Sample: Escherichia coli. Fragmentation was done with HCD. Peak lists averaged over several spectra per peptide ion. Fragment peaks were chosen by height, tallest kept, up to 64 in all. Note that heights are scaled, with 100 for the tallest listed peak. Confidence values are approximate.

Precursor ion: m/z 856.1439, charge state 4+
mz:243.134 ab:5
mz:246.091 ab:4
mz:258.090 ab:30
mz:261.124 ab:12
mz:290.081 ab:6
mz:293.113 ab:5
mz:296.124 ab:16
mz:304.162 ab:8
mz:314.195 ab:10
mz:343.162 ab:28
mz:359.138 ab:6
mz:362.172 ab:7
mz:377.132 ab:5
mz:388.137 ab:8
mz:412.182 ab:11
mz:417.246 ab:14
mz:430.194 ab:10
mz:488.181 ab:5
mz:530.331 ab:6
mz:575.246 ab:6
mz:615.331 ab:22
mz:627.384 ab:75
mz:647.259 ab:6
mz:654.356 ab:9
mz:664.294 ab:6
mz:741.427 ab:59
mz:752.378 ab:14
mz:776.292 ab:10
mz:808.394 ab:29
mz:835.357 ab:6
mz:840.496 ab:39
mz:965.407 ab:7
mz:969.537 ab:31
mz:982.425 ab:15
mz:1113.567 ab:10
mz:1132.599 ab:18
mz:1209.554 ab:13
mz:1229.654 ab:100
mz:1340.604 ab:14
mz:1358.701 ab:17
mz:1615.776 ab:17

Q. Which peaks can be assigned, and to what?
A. y2 +ER = 304.162; y3 +L = 417.246; y4 +I = 530.331; y5 +P = 627.384; y5²⁺ = 314.195; y6 +N = 741.427; y7 +V = 840.496; y8 +E = 969.537; y9 +Y = 1132.599; y10 +P = 1229.654; y10²⁺ = 615.331; y11 +E = 1358.701; y13 +PC(cam) = 1615.776; y13²⁺ = 808.394; b3 +NDL = 343.162; b4 +S = 430.194; b6 +YA = 664.294; b8 +GN = 835.357; b9 +F = 982.425; b11 +LN = 1209.554; b12 +M = 1340.604; b4-H2O = 412.182; b5-H2O = 575.246; b9-NH3 = 965.407; int(LE) = 243.134; int(NM) = 246.091; int(PC(cam)) = 258.090; int(PY) = 261.124; int(C(cam)E) = 290.081; int(YE) = 293.113; int(TPC(cam)) = 359.138; int(NMM) = 377.132; int(TPC(cam)E) = 488.181; int(PC(cam)EPY) = 647.259; int(PC(cam)EPYE) = 776.292

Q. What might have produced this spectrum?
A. NDLSYAGNFLNMMFSTPC(cam)EPYEVNPILER - 0.99

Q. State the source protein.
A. Citrate synthase (gltA, P0ABH7), residues 190 to 218.

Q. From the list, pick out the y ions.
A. y2, y3, y4, y5, y6, y7, y8, y9, y10, y11 and y13.

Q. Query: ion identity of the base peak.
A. What appears at m/z 1229.654 is y10, namely the last 10 residues (PYEVNPILER), charge 1+.